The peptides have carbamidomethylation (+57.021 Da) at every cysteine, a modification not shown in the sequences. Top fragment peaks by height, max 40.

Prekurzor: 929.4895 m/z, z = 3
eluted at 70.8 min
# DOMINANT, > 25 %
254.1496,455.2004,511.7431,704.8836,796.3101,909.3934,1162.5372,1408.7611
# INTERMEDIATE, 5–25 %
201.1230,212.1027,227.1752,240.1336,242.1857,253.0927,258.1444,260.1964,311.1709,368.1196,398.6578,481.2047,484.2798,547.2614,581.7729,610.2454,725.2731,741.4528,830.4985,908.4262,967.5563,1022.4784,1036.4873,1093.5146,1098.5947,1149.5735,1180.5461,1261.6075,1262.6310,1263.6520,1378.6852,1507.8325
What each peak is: 260.20 y2 +IK, 830.50 y8, 967.56 y9 +H, 484.28 y9++, 1098.59 y10 +M, 1408.76 y13 +PNV, 704.88 y13++, 1507.83 y14 +V, 253.09 b2 +HD, 368.12 b3 +D, 481.20 b4 +I, 610.25 b5 +E, 725.27 b6 +D, 796.31 b7 +A, 398.66 b7++, 909.39 b8 +I, 455.20 b8++, 1022.48 b9 +I, 511.74 b9++, 1093.51 b10 +A, 547.26 b10++, 1180.55 b11 +S, 1378.69 b13 +VV, 242.19 y2-H2O, 1162.54 b11-H2O, 581.77 b11-H2O++, 1261.61 b12-H2O, 201.12 SL internal, 212.10 PN internal, 227.18 II internal, 240.13 ASV-H2O internal, 258.14 ASV internal, 311.17 VPN internal
Candidate sequences:
  HDDIEDAIIASVVPNVMHSLEGAIIK (near certain, 99%)
Modified residues: none; Monoisotopic mass: 2785.4320 Da; Intensity explained: 88%; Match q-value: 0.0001; Protein's organism: Roseburia intestinalis; Measured neutral mass: 2785.447 Da

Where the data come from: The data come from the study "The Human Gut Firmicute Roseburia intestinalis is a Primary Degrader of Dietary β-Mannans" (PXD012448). Sampled organism(s): Roseburia intestinalis L1-82. Recorded for this sample: strain: L1-82; genome: PRJNA30005; medium: YCFA with 0.5% glucose; time: mid-exponential phase. Peptides were produced with trypsin as the protease. Which instrument and fragmentation? Q Exactive and HCD.